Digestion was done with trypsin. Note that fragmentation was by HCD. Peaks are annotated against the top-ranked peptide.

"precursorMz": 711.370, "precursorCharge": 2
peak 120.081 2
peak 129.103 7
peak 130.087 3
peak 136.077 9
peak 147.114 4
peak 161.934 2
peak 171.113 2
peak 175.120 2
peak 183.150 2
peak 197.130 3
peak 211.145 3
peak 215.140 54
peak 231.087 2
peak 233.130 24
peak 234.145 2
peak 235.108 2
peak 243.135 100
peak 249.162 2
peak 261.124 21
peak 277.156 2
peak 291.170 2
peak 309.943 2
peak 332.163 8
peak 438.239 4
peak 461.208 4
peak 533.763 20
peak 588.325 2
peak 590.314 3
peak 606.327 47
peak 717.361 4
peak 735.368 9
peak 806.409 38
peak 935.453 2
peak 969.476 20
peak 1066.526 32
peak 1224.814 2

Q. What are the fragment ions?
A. {"147.114": "y1 +K", "234.145": "y2 +S", "291.170": "y3 +G", "438.239": "y4 +F", "606.327": "y6 +PA", "735.368": "y7 +E", "806.409": "y8 +A", "969.476": "y9 +Y", "1066.526": "y10 +P", "533.763": "y10++", "590.314": "y11++ +L", "243.135": "b2 +IE", "129.103": "y1-H2O", "130.087": "y1-NH3", "588.325": "y6-H2O", "717.361": "y7-H2O", "215.140": "a2", "183.150": "int LP-CO", "211.145": "int LP", "233.130": "int PY-CO", "235.108": "int YA", "261.124": "int PY", "332.163": "int PYA", "461.208": "int PYAE", "120.081": "imm F", "136.077": "imm Y"}

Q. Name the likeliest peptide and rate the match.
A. {"IELPYAEPAFGSK": 0.90}

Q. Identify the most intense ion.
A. Identity of m/z 243.135: b2 - the first 2 residues (IE), charge 1+.

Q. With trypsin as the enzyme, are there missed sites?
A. Count: 0.

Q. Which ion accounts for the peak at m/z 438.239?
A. The peak at m/z 438.239 is the ion y4, which here means the last 4 residues (FGSK), charge 1+.

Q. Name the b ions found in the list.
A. b2.